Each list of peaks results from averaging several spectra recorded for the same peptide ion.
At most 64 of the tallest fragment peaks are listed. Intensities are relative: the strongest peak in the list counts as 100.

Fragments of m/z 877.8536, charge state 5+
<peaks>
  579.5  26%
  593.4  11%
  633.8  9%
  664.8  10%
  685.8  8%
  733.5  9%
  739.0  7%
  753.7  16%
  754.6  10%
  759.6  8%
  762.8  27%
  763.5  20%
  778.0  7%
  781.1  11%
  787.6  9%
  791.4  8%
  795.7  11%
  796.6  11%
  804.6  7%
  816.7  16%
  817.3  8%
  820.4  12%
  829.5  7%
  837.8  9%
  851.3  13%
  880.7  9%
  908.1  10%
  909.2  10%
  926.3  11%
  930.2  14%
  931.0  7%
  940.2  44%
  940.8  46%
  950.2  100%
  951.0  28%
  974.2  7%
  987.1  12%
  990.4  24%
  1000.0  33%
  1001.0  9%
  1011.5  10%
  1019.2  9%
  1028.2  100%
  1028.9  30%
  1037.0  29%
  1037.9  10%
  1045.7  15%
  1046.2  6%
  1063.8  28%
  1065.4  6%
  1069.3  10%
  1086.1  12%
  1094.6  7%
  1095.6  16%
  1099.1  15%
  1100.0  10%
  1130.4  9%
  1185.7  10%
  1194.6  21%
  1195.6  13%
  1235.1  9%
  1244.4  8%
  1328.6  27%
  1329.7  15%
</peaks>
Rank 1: EIADSIGAYLFVDM(ox)AHVAGLVAAGVYPNPVPHAHVVTTTTHK - 90%
Modified residues: oxidation on M14; Intensity explained: 33%; Source protein: Serine hydroxymethyltransferase (glyA, P0A825); Position in protein: 188-229; Species: Escherichia coli
Interpreted peaks: 787.6: y7, 950.2: y17 2+, 1000.0: y18 2+, 1028.2: y19 2+, 1045.7: b20 2+, 1094.6: y10, 1099.1: y21 2+, 1185.7: b24-H2O 2+, 1194.6: b24 2+, 1244.4: b25 2+, 1328.6: y12, 1329.7: y12 isotope

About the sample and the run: Sample origin: Escherichia coli. These are CID spectra. Fragment masses are of low resolution, good to about 0.5 m/z.